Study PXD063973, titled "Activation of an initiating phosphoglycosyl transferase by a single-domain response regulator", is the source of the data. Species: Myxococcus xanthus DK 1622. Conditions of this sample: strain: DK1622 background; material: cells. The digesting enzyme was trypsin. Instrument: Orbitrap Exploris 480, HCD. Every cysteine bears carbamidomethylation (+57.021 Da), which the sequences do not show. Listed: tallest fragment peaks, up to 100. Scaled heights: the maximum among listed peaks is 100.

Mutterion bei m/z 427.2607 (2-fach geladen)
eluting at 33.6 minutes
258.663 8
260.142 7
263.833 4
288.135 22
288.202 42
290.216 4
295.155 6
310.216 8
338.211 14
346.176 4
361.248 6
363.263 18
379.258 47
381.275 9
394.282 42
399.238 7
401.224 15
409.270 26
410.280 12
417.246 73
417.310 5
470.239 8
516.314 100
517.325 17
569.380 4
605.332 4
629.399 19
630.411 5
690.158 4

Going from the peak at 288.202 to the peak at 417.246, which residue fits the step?
gap=129.044; residue=glutamate (E); residue mass=129.043

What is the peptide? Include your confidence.
[Gln->pyro-Glu]-QLIVELR (prob. 98%)

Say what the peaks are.
258.663 [y4 2+] | 288.202 [y2] | 310.216 [a3] | 338.211 [b3] | 399.238 [y3-H2O] | 417.246 [y3] | 516.314 [y4] | 629.399 [y5]